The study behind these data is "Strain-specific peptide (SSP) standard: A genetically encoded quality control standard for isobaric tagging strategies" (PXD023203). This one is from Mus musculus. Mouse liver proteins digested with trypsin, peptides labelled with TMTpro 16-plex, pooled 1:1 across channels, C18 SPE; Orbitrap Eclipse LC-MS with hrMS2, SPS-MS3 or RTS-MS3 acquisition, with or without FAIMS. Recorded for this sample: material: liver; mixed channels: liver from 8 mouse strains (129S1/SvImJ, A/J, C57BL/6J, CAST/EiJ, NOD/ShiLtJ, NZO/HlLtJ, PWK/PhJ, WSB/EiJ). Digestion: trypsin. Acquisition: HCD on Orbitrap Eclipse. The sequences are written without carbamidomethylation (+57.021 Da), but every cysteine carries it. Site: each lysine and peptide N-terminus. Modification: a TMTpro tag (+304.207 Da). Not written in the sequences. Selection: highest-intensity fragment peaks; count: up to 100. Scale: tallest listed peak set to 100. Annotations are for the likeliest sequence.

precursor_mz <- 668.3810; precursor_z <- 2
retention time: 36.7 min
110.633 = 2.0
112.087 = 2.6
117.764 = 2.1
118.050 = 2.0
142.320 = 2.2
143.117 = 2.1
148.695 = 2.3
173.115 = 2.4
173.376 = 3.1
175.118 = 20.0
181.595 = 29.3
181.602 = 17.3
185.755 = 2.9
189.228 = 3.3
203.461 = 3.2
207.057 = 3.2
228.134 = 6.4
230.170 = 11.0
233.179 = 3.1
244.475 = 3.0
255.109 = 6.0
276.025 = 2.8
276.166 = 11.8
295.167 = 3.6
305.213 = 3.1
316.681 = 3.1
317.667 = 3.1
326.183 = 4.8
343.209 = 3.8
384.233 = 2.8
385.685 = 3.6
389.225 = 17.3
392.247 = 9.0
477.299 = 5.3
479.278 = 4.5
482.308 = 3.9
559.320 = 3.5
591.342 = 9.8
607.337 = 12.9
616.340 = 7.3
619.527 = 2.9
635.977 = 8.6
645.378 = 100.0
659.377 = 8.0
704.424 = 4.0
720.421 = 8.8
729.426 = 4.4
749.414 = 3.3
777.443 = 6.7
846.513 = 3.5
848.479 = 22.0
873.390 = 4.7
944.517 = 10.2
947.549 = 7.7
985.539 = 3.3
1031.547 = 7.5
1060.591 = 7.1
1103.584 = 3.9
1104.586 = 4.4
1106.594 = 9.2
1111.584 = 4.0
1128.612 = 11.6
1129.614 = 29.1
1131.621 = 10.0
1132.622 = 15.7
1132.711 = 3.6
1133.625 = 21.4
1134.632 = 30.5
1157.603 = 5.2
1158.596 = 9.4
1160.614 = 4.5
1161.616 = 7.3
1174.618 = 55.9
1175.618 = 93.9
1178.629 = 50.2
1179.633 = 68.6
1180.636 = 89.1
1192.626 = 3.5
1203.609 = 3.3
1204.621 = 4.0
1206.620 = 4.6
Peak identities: 848.479 [b6]; 175.118 [y1]; 607.337 [b3]; 944.517 [y9]; 392.247 [b1]; 720.421 [b4]; 659.377 [precursor-H2O++]; 947.549 [b7]; 616.340 [y6]; 777.443 [b5]; 479.278 [b2]; 729.426 [y7]; 559.320 [y5]; 305.213 [intact tag]; 112.087 [immonium R-NH3]
Call: SSQIGAVVS(fo)R
Est. probability: 0.40
Neutral mass: 1334.747 Da